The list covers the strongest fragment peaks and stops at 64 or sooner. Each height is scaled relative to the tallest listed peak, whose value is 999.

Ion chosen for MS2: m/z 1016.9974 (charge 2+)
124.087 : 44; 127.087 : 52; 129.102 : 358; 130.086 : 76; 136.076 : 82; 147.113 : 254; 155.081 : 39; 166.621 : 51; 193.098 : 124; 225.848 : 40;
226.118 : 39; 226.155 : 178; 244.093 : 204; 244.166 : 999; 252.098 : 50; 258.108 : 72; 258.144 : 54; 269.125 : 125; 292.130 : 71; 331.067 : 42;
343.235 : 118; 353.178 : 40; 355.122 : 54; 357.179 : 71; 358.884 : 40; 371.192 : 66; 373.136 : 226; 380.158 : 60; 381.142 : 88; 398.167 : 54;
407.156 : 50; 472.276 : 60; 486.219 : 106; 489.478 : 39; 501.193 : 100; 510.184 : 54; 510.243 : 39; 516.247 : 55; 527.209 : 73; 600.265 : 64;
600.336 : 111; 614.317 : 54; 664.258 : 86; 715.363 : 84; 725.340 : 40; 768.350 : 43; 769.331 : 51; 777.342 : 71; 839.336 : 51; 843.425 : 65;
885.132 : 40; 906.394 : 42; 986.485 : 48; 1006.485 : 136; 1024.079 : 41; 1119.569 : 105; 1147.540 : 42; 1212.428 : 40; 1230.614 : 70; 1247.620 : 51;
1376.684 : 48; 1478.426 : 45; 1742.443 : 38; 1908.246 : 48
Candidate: [+43.0058]-KNEELEQLYQDQEVPK
Estimated confidence: 99%
Theoretical neutral mass: 2031.9749 Da
Intensity explained: 69%
Cleavages seen: 10 of 15
Protein match: Pyridoxine-5'-phosphate oxidase (PNPO, Q9NVS9)
Protein positions: 187-202
Species: Homo sapiens
Neutral mass: 2031.980 Da
Stretches of unproven order: K1-E6
Explained peaks:
y1: 147.113
y2: 244.166
y3: 343.235
y4: 472.276
y5: 600.336
y6: 715.363
y7: 843.425
y8: 1006.485
y9: 1119.569
y10: 1247.620
y1-H2O: 129.102
y1-NH3: 130.086
y2-H2O: 226.155
b2-NH3: 269.125
b3-NH3: 398.167
b4-NH3: 527.209
b6-H2O: 768.350
b6-NH3: 769.331
internal NE: 244.093
internal EQ: 258.108
internal YQ: 292.130
internal NEE-H2O: 355.122
internal QEV: 357.179
internal LEQ: 371.192
internal NEE: 373.136
internal YQD: 407.156
internal NEEL: 486.219
internal QDQE: 501.193
Y immonium: 136.076

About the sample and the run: Sampled organism(s): Homo sapiens. Sample conditions: clinical group: histologically normal; time: adult; material: kidney; extract: basic reversed-phase peptide fractionation; method: basic reversed-phase fractionation, LTQ Orbitrap Velos; fraction: 10. Proteins were digested with trypsin. Fragmented using HCD.